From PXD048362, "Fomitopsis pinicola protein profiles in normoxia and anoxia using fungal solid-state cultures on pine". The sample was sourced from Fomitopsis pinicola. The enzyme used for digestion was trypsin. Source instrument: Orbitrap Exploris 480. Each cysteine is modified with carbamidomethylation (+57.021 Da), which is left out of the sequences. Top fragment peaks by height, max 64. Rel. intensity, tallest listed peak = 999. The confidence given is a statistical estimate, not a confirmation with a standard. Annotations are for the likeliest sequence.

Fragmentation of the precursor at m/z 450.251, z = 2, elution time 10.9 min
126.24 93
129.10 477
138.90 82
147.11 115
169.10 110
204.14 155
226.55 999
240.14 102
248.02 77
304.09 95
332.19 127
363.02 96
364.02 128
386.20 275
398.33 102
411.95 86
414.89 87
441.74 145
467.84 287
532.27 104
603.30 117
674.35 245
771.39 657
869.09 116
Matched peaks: 771.39: y8; 129.10: y1-H2O; 386.20: y8²⁺; 674.35: y7; 204.14: y2; 441.74: precursor-NH3²⁺; 332.19: y3; 603.30: y6; 147.11: y1; 532.27: y5; 240.14: int PAA
Top candidate: KPAAAEQGK
Reliability: 0.99
Alternative assignments: none in contention
PTMs: none
Elemental formula: C38H66N12O13
Explained intensity: 52%
Bonds covered: 7 of 8
Source protein: tRNA ligase (FOMPIDRAFT_1111366, S8ESC6)
Residues whose order the peaks leave open: A5-E6